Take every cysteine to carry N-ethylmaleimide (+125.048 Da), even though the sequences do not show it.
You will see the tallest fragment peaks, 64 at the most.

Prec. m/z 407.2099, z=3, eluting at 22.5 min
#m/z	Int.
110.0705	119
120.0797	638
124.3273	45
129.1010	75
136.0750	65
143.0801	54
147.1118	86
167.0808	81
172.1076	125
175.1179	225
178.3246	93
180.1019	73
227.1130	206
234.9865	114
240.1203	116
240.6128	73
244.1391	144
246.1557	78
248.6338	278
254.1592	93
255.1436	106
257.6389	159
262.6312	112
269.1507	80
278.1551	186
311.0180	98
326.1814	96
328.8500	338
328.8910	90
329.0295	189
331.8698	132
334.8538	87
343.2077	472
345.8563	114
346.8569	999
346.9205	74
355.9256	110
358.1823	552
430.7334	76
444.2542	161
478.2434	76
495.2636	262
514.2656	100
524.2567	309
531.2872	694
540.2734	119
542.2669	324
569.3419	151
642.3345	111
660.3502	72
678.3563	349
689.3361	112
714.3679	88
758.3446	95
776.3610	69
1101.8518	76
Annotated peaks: 175.1179 y1+ +R, 246.1557 y2+ +A, 343.2077 y3+ +P, 172.1076 y3++, 444.2542 y4+ +T, 531.2872 y5+ +S, 678.3563 y6+ +F, 244.1391 b2+ +SR, 358.1823 b3+ +N, 542.2669 b5+ +PS, 689.3361 b6+ +F, 776.3610 b7+ +S, 326.1814 y3-NH3+, 514.2656 y5-NH3+, 660.3502 y6-H2O+, 227.1130 b2-NH3+, 524.2567 b5-H2O+, 262.6312 b5-H2O++, 120.0797 immonium F
Shortlist:
  SRNPSFSTPAR	0.99
Modifications: none
Chemical formula: C51H82N18O17
Cleavages seen: 8 of 10
Stretches of unproven order: S1-R2, P4-S5

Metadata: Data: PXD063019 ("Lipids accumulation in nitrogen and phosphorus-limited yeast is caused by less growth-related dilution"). The study's record names Yarrowia lipolytica and Rhodotorula toruloides. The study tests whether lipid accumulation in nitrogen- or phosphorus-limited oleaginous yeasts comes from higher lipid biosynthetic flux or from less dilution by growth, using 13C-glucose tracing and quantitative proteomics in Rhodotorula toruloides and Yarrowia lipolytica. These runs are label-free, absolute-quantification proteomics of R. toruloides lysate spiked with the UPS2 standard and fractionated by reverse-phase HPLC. Conditions of this sample: strain: IFO0880; material: cells; method: label-free data-dependent acquisition, Orbitrap Fusion Lumos. Digestion was done with trypsin. Fragmentation | HCD.